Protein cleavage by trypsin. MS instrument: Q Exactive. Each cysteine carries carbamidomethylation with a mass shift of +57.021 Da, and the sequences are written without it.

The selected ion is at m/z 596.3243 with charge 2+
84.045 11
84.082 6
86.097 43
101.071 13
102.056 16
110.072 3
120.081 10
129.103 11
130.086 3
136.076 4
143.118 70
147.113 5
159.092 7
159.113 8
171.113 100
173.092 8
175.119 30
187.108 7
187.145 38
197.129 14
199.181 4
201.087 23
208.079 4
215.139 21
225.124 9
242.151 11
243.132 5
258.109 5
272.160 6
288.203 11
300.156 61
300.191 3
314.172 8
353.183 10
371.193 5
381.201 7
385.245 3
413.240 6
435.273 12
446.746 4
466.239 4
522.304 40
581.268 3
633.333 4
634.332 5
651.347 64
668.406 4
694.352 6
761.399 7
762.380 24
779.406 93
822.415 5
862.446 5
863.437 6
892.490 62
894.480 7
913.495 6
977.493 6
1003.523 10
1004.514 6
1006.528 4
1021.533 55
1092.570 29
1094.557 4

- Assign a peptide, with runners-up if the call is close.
  * VAELQESFLR (confident, 99%)

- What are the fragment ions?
  y1 175.119 | y2 288.203 | y3 435.273 | y4 522.304 | y5 651.347 | y6 779.406 | y7 892.490 | y7^2 446.746 | y8 1021.533 | y9 1092.570 | b2 171.113 | b3 300.156 | b4 413.240 | y5-H2O 633.333 | y6-H2O 761.399 | y6-NH3 762.380 | y6-H2O^2 381.201 | y8-H2O 1003.523 | y8-NH3 1004.514 | a2 143.118 | a3 272.160 | a4 385.245 | internal AE-CO 173.092 | internal AE 201.087 | internal EL-CO 215.139 | internal EL-H2O 225.124 | internal LQ 242.151 | internal EL 243.132 | internal QE 258.109 | internal AEL 314.172 | internal ELQ-H2O 353.183 | internal ELQ 371.193 | imm. E-H2O 84.045 | imm. L/I 86.097 | imm. Q 101.071 | imm. E 102.056 | imm. F 120.081

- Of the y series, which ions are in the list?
  y1, y2, y3, y4, y5, y6, y7, y8 and y9.

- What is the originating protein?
  Protein GrpE (grpE, A0AA88Z596, Burkholderia cepacia), residues 44 to 53 (shared; other genes: 1).

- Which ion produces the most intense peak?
  The identity of the m/z 171.113 peak is b2: the first 2 residues (VA), charge 1+.

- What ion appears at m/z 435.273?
  It is y3 at m/z 435.273: the last 3 residues (FLR), charge 1+.